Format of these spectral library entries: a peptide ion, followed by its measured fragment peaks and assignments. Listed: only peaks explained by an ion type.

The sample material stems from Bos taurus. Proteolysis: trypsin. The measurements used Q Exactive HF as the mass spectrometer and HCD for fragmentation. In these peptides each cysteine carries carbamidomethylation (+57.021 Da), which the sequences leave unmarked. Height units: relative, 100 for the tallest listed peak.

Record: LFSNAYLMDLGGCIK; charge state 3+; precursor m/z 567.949
120.081 28 immonium F
129.102 10 y_1-H2O
130.086 11 y_1-NH3
133.043 8 immonium C(cam)
136.076 38 immonium Y
147.113 20 y_1
201.123 25 int(DL-CO)
202.082 12 int(SN)
207.112 10 int(FS-CO)
229.119 10 int(DL)
233.165 20 a_2
235.109 12 int(FS)
247.075 13 int(MD)
260.198 15 y_2
261.162 10 b_2
273.120 21 int(SNA)
275.081 34 int(GGC)
349.152 8 int(FSN)
360.156 10 int(LMD)
388.164 7 int(LGGC)
477.250 18 y_4
516.247 7 b_5-NH3
533.271 27 b_5
534.269 100 y_5
647.352 44 y_6
679.307 13 b_6-NH3
696.330 14 b_6
762.380 66 y_7
809.425 7 b_7
893.419 39 y_8
1006.496 12 y_9
Certainty: 99%

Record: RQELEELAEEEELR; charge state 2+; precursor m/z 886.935
157.108 10 y_1-H2O
175.119 49 y_1
288.204 43 y_2
414.206 10 b_3
417.244 11 y_3
546.289 8 y_4
656.335 10 b_5
675.331 12 y_5
785.376 14 b_6
877.929 14 prec-H2O++
878.425 100 prec-NH3++
988.491 10 y_8
1098.539 14 b_9
1227.594 13 b_10
1356.617 14 b_11
1485.664 33 b_12
1598.765 14 b_13
1616.778 15 y_13
Certainty: 99%

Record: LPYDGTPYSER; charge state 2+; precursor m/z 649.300
136.076 25 immonium Y
175.119 36 y_1
183.149 30 a_2
211.144 20 b_2
233.128 52 int(PY-CO)
261.124 19 int(PY)
376.150 21 int(PYD)
583.754 14 y_10-H2O++
592.763 41 y_10++
631.275 10 int(PYDGTP)
651.306 70 y_5
752.349 18 y_6
809.376 62 y_7
907.427 13 b_8
924.405 93 y_8
1069.459 8 y_9-H2O
1087.466 100 y_9
1184.519 19 y_10
Certainty: 90%